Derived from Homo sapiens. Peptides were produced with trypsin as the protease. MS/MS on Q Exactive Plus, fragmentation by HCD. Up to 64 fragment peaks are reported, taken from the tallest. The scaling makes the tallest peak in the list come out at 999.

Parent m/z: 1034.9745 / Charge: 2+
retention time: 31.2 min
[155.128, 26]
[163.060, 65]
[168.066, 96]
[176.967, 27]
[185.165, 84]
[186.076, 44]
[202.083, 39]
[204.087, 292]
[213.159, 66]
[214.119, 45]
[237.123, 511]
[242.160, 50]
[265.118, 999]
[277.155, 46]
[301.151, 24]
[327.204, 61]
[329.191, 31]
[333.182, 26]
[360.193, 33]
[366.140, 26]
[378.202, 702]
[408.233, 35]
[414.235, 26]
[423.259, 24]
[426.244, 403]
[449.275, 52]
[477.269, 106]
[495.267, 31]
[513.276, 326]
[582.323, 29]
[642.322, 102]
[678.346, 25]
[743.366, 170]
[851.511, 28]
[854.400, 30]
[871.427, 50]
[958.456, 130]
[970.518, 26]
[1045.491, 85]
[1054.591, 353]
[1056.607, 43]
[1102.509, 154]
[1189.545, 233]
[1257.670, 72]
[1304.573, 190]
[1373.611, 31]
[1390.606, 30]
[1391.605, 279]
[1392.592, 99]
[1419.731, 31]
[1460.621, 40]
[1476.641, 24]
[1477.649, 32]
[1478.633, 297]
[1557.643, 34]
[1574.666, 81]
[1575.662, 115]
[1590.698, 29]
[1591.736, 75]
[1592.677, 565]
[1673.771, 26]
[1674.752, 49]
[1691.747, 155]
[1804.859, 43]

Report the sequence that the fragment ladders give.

Precursor m/z = 1034.9745, charge = 2+, neutral mass = 2067.934 Da.

y series read C-terminus first; origin at water plus a proton (19.018):
y1 155.128: +136.110 = K(+8.01)
y2 242.160: +87.032 = S
y3 329.191: +87.031 = S
y4 426.244: +97.053 = P
y5 513.276: +87.032 = S
y6 642.322: +129.046 = E
y7 743.366: +101.044 = T
y8 871.427: +128.061 = Q
y9 958.456: +87.029 = S
y10 1045.491: +87.035 = S
y11 1102.509: +57.018 = G
y12 1189.545: +87.036 = S
y13 1304.573: +115.028 = D
y14 1391.605: +87.032 = S
y15 1478.633: +87.028 = S
y16 1592.677: +114.044 = N
y17 1691.747: +99.070 = V
Subtracting the last y ion from MH+: 377.19 = a gap (residues unknown)

For the b series, read from the N-terminus and start from a proton (1.007):
b2 265.118: +264.111 = maybe T + Y; order not shown
b3 378.202: +113.084 = L/I
b4 477.269: +99.067 = V
b6 678.346: +201.077 = maybe N + S; order not shown

Reading, N- to C-terminus: [gap 264.111]LVNSSDSGSSQTESPSSK[Label:13C(6)15N(2)] (unresolved stretches are given as masses). Each L may be isoleucine.

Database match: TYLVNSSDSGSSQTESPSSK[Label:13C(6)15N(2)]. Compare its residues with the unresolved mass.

264.111 = TY (calculated 264.111)
The peptide's calculated mass is 2067.932 Da.

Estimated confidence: 0.99
Annotation:
| m/z | ion |
|---|---|
| 155.128 | y1 |
| 185.165 | int(LV-CO) |
| 202.083 | int(NS) |
| 213.159 | int(LV) |
| 214.119 | int(VN) |
| 237.123 | a2 |
| 242.160 | y2 |
| 265.118 | b2 |
| 277.155 | int(YL) |
| 301.151 | int(VNS) |
| 327.204 | int(LVN) |
| 329.191 | y3 |
| 360.193 | b3-H2O |
| 378.202 | b3 |
| 408.233 | y4-H2O |
| 414.235 | int(LVNS) |
| 426.244 | y4 |
| 449.275 | a4 |
| 477.269 | b4 |
| 495.267 | y5-H2O |
| 513.276 | y5 |
| 642.322 | y6 |
| 678.346 | b6 |
| 743.366 | y7 |
| 854.400 | y8-NH3 |
| 871.427 | y8 |
| 958.456 | y9 |
| 1045.491 | y10 |
| 1102.509 | y11 |
| 1189.545 | y12 |
| 1304.573 | y13 |
| 1391.605 | y14 |
| 1460.621 | y15-H2O |
| 1478.633 | y15 |
| 1574.666 | y16-H2O |
| 1575.662 | y16-NH3 |
| 1592.677 | y16 |
| 1691.747 | y17 |